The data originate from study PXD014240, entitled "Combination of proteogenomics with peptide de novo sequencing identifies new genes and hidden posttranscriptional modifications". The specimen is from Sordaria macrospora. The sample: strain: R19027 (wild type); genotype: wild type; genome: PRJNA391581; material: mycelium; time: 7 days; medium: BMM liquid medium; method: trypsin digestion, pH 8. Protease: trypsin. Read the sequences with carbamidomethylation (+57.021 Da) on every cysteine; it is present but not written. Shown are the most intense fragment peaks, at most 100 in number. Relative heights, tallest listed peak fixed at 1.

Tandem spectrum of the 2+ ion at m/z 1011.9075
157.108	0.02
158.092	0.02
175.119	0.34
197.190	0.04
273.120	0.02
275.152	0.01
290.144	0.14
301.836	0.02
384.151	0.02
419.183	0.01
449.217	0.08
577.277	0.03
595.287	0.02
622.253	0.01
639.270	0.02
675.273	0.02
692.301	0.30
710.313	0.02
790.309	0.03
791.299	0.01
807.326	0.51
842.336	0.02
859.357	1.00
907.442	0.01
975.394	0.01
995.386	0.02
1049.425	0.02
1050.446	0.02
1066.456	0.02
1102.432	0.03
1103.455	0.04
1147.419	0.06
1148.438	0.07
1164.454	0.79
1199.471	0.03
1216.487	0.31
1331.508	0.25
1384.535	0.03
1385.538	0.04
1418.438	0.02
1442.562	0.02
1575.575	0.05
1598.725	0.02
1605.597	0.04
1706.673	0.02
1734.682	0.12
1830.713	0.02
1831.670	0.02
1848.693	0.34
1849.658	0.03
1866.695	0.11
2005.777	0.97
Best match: RYEQDDNGADGYGYEDR
Chance of being right: 99%
Alternative assignments: none
Chemical formula: C83H115N25O35 | Calculated mass: 2021.7987 Da | Precursor mass error: +0.8 ppm | Backbone bonds with an ion: 12 of 16 | Protein's organism: Sordaria macrospora | Measured neutral mass: 2021.800 Da
Peaks accounted for: 175.119 [y1], 290.144 [y2], 419.183 [y3], 639.270 [y5], 859.357 [y7], 1102.432 [y10], 1216.487 [y11], 1331.508 [y12], 1866.695 [y16], 449.217 [b3], 577.277 [b4], 692.301 [b5], 807.326 [b6], 1049.425 [b9], 1164.454 [b10], 1384.535 [b12], 1848.693 [b16], 157.108 [y1-18], 158.092 [y1-17], 273.120 [y2-17], 622.253 [y5-17], 842.336 [y7-17], 1199.471 [y11-17], 1849.658 [y16-17], 675.273 [b5-17], 790.309 [b6-17], 1147.419 [b10-17], 1830.713 [b16-18], 1831.670 [b16-17], 1385.538 [b12 isotope]